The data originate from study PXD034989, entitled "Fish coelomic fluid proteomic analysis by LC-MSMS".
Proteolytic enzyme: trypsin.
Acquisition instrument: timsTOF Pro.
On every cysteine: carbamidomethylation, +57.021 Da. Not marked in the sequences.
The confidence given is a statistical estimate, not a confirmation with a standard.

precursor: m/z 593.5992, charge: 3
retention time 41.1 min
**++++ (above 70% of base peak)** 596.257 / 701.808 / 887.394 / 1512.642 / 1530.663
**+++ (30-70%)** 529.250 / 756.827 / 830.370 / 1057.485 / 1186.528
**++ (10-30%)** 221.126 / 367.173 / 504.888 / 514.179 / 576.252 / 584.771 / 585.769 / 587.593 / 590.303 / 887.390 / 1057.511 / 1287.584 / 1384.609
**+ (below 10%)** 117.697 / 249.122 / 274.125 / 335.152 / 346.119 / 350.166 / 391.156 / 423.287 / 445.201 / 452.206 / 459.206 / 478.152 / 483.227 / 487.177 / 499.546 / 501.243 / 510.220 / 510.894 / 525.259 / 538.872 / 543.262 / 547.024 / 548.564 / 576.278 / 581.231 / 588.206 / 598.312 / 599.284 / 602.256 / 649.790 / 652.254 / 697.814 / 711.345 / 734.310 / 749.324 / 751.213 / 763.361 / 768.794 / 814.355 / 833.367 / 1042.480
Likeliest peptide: TFQDTEGLGPHNFCR
How sure: 99%
Mods: only the fixed ones | Molecular formula: C76H111N23O25S | Monoisotopic mass: 1777.7842 Da | Mass error: -4.7 ppm | Intensity explained: 64% | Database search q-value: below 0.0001 | Observed mass: 1777.776 Da | Order not shown by the fragments: T1-F2, G7-L8, P10-H11, N12-F13, C14-R15
Fragment ions:
335.152	y(2)
596.257	y(4)
830.370	y(6)
887.394	y(7)
1057.511	y(9)
529.250	y(9)²⁺
1186.528	y(10)
1287.584	y(11)
701.808	y(12)²⁺
1530.663	y(13)
510.894	y(13)³⁺
249.122	b(2)
584.771	y(10)-H2O²⁺
1384.609	y(12)-H2O
1512.642	y(13)-H2O
756.827	y(13)-H2O²⁺
221.126	a(2)
587.593	parent-H2O³⁺
391.156	internal-FQD